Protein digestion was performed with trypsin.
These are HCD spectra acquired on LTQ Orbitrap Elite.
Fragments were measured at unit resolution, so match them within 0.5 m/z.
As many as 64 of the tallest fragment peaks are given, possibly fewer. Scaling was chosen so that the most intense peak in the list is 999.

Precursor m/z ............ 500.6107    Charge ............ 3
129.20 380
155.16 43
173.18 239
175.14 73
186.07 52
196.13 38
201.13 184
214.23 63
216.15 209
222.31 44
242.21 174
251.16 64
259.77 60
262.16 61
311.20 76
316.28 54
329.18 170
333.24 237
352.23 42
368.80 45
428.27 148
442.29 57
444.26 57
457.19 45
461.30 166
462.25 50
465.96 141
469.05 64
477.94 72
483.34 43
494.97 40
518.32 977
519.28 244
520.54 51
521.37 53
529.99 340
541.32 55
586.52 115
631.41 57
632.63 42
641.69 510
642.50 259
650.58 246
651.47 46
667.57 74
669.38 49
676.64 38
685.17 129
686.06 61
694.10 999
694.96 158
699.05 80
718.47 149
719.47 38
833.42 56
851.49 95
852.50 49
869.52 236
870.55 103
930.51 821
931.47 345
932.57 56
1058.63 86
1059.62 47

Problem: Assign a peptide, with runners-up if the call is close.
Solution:
- LSQIKPDSIGQASR, probability 0.99

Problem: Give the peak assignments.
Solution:
- y13++, 694.10
- y5, 518.32
- y9, 930.51
- y9 13C, 931.47
- y10++, 529.99
- y12++, 650.58
- y5 13C, 519.28
- a2, 173.18
- y3, 333.24
- b8, 869.52
- b2, 201.13
- b3, 329.18
- y4, 461.30
- y7, 718.47
- y9++, 465.96
- y11++, 586.52
- b8 13C, 870.55
- b8-H2O, 851.49
- y10, 1058.63
- b3-H2O, 311.20
- b6, 667.57
- y1, 175.14
- y2, 262.16
- y5++, 259.77
- y4-NH3, 444.26
- b4, 442.29
- y6, 631.41
- y8, 833.42
- b10++, 520.54
- y4 13C, 462.25
- y10 13C, 1059.62
- y7 13C, 719.47